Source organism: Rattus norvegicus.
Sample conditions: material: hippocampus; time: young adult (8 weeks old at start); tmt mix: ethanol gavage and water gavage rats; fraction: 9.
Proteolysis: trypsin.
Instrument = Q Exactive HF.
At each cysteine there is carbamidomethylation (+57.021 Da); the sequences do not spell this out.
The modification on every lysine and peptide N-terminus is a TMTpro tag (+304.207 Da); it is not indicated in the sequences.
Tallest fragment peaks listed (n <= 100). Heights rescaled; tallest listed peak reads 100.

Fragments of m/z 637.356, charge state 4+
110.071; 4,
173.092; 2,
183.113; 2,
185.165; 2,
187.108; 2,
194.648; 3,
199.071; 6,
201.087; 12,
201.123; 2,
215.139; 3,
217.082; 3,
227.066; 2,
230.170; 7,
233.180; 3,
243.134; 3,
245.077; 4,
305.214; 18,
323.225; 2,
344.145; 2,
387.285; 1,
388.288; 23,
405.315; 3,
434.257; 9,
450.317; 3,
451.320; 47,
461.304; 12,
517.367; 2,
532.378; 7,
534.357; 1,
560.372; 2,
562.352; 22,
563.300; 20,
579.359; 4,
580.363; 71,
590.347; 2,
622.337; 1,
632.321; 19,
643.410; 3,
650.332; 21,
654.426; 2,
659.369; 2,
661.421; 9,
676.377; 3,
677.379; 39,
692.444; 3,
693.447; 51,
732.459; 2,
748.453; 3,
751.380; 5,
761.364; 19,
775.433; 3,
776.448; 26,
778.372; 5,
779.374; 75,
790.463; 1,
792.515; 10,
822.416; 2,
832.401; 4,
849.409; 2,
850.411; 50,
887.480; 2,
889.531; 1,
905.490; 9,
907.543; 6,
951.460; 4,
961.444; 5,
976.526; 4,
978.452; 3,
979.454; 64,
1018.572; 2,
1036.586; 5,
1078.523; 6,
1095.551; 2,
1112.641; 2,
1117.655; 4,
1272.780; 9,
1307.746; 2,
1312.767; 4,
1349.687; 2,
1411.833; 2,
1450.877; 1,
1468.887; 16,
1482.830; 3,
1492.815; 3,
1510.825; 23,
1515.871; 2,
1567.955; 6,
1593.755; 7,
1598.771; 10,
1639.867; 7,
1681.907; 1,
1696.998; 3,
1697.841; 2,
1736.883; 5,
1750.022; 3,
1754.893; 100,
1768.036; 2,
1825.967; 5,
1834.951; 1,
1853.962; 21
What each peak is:
451.320,y1
580.363,y2
693.447,y3
792.515,y4
907.543,y5
1036.586,y6
1468.887,y7
1567.955,y8
1696.998,y9
1768.036,y10
434.257,b1
563.300,b2
650.332,b3
779.374,b4
850.411,b5
979.454,b6
1078.523,b7
1510.825,b8
1639.867,b9
1754.893,b10
1853.962,b11
562.352,y2-H2O
889.531,y5-H2O
1018.572,y6-H2O
1450.877,y7-H2O
1750.022,y10-H2O
632.321,b3-H2O
761.364,b4-H2O
832.401,b5-H2O
961.444,b6-H2O
1492.815,b8-H2O
1736.883,b10-H2O
622.337,a3
751.380,a4
822.416,a5
951.460,a6
1482.830,a8
1825.967,a11
173.092,int. EA-CO
199.071,int. ES-H2O
201.087,int. EA
215.139,int. IE-CO
217.082,int. ES
227.066,int. ED-H2O
243.134,int. IE
245.077,int. ED
344.145,int. EDV
532.378,int. VK
643.410,int. EVK-H2O
659.369,int. KED-H2O
661.421,int. EVK
677.379,int. KED
732.459,int. AEVK
776.448,int. VKED
790.463,int. EVKE
305.214,cleaved tag
Sequence: EESEAEVKEDVIEK
Assignment confidence: 99%
Mods: only the fixed ones | Formula: C92[13C]21H187N19[15N]6O39 | Intensity explained: 84% | Backbone bonds with an ion: 13 of 13 | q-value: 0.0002 | Neutral mass: 2545.395 Da | Residues whose order the peaks leave open: none